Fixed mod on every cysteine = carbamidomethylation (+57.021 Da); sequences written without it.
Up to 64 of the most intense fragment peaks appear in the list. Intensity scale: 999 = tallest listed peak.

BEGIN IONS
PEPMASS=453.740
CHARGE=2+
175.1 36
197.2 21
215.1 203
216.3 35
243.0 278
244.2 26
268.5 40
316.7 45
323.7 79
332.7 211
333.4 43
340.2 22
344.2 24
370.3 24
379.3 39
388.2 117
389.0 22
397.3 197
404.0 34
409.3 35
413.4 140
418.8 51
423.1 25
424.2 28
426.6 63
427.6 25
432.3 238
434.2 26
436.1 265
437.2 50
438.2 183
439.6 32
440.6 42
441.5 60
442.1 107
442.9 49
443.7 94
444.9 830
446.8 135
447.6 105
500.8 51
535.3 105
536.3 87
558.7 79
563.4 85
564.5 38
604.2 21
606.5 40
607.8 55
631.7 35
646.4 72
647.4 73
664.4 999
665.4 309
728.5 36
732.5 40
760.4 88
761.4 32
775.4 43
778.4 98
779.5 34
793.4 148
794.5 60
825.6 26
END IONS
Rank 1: LM[Oxidation]AKDAGGK, moderate, 65%
Fragment matches: 793.4 = y8, 397.3 = y8^2+, 760.4 = b8, 775.4 = y8-H2O, 432.3 = a4, 243.0 = b2-H2O or y3-H2O, 444.9 = parent-H2O^2+, 761.4 = b8 isotope, 794.5 = y8 isotope

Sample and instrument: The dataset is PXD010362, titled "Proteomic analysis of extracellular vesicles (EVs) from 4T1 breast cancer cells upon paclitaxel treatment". The sample under study is from Mus musculus. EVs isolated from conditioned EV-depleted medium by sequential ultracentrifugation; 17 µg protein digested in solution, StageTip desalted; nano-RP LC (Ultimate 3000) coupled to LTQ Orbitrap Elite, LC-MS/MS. Conditions of this sample: strain: 4T1; material: extracellular vesicles; treatment: vehicle (cremophor); time: 72 h; medium: EV-depleted medium with 5% FBS. Mass spectrometer used: LTQ Orbitrap Elite. MS2 resolution: low (0.5 m/z tolerance).